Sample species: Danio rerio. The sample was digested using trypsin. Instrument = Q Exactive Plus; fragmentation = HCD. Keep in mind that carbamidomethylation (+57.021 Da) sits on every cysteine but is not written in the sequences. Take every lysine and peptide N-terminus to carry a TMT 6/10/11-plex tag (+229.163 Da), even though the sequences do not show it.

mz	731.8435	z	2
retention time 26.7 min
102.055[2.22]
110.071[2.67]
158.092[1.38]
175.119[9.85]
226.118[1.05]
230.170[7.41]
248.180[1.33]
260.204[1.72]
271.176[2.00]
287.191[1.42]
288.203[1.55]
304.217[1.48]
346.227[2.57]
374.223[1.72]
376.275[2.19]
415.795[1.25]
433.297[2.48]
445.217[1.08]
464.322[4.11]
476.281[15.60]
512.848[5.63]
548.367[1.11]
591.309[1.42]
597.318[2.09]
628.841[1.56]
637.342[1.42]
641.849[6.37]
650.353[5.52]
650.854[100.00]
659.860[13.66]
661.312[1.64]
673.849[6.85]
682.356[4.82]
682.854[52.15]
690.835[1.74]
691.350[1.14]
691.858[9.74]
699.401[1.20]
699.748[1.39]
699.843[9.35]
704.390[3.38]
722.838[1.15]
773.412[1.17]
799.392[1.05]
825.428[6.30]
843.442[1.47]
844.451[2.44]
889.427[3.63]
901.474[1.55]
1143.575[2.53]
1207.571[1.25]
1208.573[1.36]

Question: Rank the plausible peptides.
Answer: GSM[Oxidation]AS[Phospho]LDSTLR
Estimated confidence: 99%

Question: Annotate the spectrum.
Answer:
158.092 → y1-NH3
175.119 → y1
230.170 → intact tag
271.176 → y2-NH3
287.191 → b1
288.203 → y2
346.227 → a2
374.223 → b2
476.281 → y4
591.309 → y5
661.312 → b5-H3PO4
682.854 → parent-H3PO4^2
699.843 → parent-CH4SO^2
704.390 → y6
722.838 → parent-H2O^2
773.412 → y7-H3PO4
844.451 → y8-H3PO4
889.427 → b7-H3PO4